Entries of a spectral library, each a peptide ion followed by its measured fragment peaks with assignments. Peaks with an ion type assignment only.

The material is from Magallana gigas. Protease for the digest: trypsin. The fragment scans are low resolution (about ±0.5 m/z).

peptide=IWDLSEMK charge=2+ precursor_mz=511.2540
272.25/11.7 a2
278.23/3.9 y2
300.23/26.7 b2
415.27/9.8 b3
454.87/3.4 y7^2
494.27/9.8 y4
502.37/10.8 parent-18^2
589.37/10.1 y5-18
607.33/9.5 y5
722.38/100.0 y6
723.35/29.5 y6 13C
908.42/15.4 y7
909.38/5.2 y7 13C
Match confidence: confident

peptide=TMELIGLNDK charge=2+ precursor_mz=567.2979
205.16/9.0 a2
233.19/17.7 b2
362.32/15.8 b3
376.33/14.2 y3
457.37/9.3 b4-18
475.33/30.1 b4
489.36/9.3 y4
546.37/100.0 y5
547.32/16.9 y5 13C
558.60/69.4 parent-18^2
588.34/23.6 b5
645.43/7.6 b6
659.48/43.0 y6
660.49/9.8 y6 13C
758.51/10.5 b7
772.54/28.5 y7
901.55/74.0 y8
902.56/20.0 y8 13C
Match confidence: confident

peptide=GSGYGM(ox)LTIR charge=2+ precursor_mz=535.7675
288.28/5.2 y2
337.22/11.3 a4
365.20/4.3 b4
389.29/8.4 y3
390.33/3.0 y3 13C
404.28/3.7 b5-18
435.24/6.2 y7^2
463.91/25.0 y8^2
502.35/6.4 y4
507.34/3.6 y9^2
526.80/100.0 parent-18^2
649.39/4.4 y5
664.32/3.7 b7-18
682.36/3.2 b7
706.39/31.3 y6
707.41/10.4 y6 13C
869.44/3.5 y7
878.39/3.5 b9-18
926.54/3.3 y8
Match confidence: confident

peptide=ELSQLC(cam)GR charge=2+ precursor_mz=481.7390
232.18/12.5 y2
317.34/3.1 y5^2
360.82/11.5 y6^2
392.27/23.3 y3
440.29/10.1 b4-18
472.59/100.0 parent-18^2
505.31/18.3 y4
553.31/16.3 b5-18
571.37/3.0 b5
633.37/3.0 y5
713.37/6.2 b6-18
720.40/10.1 y6
Match confidence: confident